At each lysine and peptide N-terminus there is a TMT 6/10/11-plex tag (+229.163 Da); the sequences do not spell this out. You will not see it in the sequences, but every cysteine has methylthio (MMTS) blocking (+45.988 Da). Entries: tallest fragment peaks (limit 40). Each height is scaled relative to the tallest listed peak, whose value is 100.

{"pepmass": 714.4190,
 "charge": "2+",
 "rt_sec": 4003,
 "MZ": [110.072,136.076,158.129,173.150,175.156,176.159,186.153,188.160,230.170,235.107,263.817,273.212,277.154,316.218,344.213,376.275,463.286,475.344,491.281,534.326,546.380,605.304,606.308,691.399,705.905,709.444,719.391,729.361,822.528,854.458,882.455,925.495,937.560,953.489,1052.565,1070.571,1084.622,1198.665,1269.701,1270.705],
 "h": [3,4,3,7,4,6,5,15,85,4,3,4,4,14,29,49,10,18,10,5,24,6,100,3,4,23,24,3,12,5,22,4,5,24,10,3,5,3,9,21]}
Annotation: 376.275 is y1; 475.344 is y2; 546.380 is y3; 709.444 is y4; 822.528 is y5; 937.560 is y6; 1084.622 is y7; 344.213 is b1; 491.281 is b2; 606.308 is b3; 719.391 is b4; 882.455 is b5; 953.489 is b6; 1052.565 is b7; 316.218 is a1; 463.286 is a2; 691.399 is a4; 854.458 is a5; 925.495 is a6; 705.905 is p-NH3++; 235.107 is int YA; 277.154 is int IY; 136.076 is imm(Y); 230.170 is intact tag
Proposed sequence: NFDIYAVK
P(correct): 0.99
Mods: only the fixed ones
Chemical formula: C62[13C]8H108N12[15N]2O17
Calculated mass: 1426.8226 Da
Matched intensity: 83%
Bonds covered: 7 of 7
Precursor neutral mass: 1426.823 Da
Residues the ladder does not order: none

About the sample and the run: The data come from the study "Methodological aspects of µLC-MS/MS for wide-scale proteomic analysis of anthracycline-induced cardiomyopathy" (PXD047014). The analysed material came from Oryctolagus cuniculus. LV myocardium lysed in SDC/urea, TCEP/MMTS, acetone precipitation, Lys-C/trypsin digestion, TMT 10-plex labelling and pooling, high-pH reversed-phase fractionation, microflow (HALO C18, 1 mm) or nanoflow LC on Q Exactive Plus, positive mode MS2. Cleavage enzyme: trypsin. The technique used to fragment the peptides was HCD.